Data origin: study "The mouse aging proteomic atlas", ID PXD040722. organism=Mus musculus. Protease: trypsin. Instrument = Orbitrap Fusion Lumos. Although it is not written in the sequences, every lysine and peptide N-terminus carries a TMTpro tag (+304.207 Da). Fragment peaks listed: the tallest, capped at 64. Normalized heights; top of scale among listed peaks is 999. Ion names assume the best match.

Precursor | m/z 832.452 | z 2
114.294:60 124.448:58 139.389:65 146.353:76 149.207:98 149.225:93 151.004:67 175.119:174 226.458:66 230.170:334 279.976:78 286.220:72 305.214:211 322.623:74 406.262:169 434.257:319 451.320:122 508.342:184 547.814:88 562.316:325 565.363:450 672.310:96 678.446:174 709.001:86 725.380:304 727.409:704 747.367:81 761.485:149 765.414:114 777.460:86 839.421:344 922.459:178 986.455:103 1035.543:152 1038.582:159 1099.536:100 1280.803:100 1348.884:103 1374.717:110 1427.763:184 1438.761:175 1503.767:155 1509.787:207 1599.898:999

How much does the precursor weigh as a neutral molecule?
Take the m/z, subtract 1.00728, multiply what remains by 2, and you get 1662.889 Da.

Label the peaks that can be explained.
451.320 y1 +K; 508.342 y2 +G; 565.363 y3 +G; 678.446 y4 +L; 434.257 b1 +E; 562.316 b2 +Q; 725.380 b3 +Y; 839.421 b4 +N; 986.455 b5 +M(ox); 1099.536 b6 +L; 761.485 y5-CH4SO; 922.459 b5-CH4SO; 1035.543 b6-CH4SO; 406.262 a1; 305.214 intact tag

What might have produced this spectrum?
EQYNM(ox)LGGK 99%

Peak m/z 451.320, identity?
The annotation at m/z 451.320 is y1, which stands for the last residue (K), charge 1+.

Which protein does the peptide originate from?
Desmoglein-1 (DSG1, Q02413, Homo sapiens), residues 451 to 459.

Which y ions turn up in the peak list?
y1, y2, y3 and y4.